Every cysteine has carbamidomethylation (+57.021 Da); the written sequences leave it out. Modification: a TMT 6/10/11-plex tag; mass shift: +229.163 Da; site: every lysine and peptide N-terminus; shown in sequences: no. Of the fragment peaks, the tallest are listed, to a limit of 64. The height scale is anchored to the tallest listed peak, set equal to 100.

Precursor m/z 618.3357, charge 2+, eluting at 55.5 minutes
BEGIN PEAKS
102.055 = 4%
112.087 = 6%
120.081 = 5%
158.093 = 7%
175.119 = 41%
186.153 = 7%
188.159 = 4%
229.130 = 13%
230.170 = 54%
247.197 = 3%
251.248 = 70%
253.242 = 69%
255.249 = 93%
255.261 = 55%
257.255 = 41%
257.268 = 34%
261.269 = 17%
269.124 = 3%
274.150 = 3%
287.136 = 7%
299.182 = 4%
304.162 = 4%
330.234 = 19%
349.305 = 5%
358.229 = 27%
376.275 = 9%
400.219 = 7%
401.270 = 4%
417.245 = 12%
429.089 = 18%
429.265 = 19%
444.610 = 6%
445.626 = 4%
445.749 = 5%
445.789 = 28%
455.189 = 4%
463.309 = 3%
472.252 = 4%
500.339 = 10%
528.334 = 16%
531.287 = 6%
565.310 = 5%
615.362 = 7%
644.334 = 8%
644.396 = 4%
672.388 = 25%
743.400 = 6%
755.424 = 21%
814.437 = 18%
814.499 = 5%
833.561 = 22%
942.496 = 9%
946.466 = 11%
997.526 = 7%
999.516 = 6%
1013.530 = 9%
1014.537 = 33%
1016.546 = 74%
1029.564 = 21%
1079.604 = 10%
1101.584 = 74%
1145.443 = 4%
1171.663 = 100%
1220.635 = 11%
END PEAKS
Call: QAVSGM(ox)LER, probability 0.99
Precursor mass error: +2.1 ppm; Intensity explained: 26%; Bond coverage: 8 of 8; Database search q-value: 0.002; Measured neutral mass: 1234.657 Da
Assigned peaks: [(230.17, "whole tag"), (175.12, "y1"), (358.23, "b1"), (672.39, "b5"), (755.42, "b6-CH4SO"), (330.23, "a1"), (429.27, "b2"), (814.44, "y8-CH4SO"), (528.33, "b3"), (417.25, "y3"), (500.34, "a3"), (644.33, "y6-CH4SO"), (615.36, "b4"), (287.14, "y2-NH3"), (158.09, "y1-NH3"), (400.22, "y3-NH3"), (112.09, "R-NH3 immonium"), (743.40, "y7-CH4SO"), (102.06, "E immonium"), (401.27, "a2"), (644.40, "a5"), (304.16, "y2")]

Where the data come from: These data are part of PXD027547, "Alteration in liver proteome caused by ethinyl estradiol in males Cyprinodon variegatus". The sample originates from Cyprinodon variegatus. Recorded for this sample: run type: fraction series; material: liver; sex: male; TMT mix: 5 ethinyl estradiol 100 ng/L pools and 5 solvent control (DMSO) pools; time: 7 days exposure. The enzyme used for digestion was trypsin. The experiment used LTQ Orbitrap Elite as its mass spectrometer.